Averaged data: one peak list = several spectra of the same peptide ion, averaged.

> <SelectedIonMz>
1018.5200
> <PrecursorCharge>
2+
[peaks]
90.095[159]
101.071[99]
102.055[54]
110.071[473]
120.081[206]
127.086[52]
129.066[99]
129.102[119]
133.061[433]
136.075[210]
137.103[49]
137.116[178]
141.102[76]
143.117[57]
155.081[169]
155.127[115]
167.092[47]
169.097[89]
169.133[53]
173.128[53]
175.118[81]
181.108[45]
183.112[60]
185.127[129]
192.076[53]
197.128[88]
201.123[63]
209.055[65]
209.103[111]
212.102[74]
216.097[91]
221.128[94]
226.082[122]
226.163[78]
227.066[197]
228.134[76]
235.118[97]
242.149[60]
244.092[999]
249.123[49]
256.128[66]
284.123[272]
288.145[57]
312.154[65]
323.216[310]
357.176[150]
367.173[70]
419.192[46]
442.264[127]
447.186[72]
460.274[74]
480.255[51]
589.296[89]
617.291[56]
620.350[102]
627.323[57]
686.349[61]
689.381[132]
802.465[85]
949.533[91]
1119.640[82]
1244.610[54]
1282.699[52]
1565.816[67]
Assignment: DQLNPGEYGLFLGTAHPAK(+8) - 99%
Modifications: a heavy SILAC label on K19
Elemental formula: C86[13C]6H138N22[15N]2O28
Share of listed intensity explained: 69%
Source protein: Threonine synthase (thrC, P00934)
Location: 363-381
Organism: Escherichia coli
Order taken from the database: D1-Q2, P5-E7, G9-L10, G13-A15
Fragment matches:
mz,ion
155.127,y1
226.163,y2
323.216,y3
460.274,y4
689.381,y7
802.465,y8
949.533,y9
1119.640,y11
1282.699,y12
1565.816,y15
244.092,b2
357.176,b3
137.116,y1-H2O
442.264,y4-H2O
226.082,b2-H2O
227.066,b2-NH3
216.097,a2
127.086,int(PG-CO)
141.102,int(PA-CO)
155.081,int(PG)
169.097,int(PA)
181.108,int(AH-CO)
209.103,int(AH)
212.102,int(NP)
228.134,int(LN)
235.118,int(HP)
242.149,int(QL)
284.123,int(PGE)
367.173,int(GTAH)
447.186,int(PGEY)
617.291,int(PGEYGL)
101.071,imm. Q
102.055,imm. E
110.071,imm. H
120.081,imm. F
136.075,imm. Y

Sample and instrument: The origin of the sample is Escherichia coli. Fragmentation mode: HCD.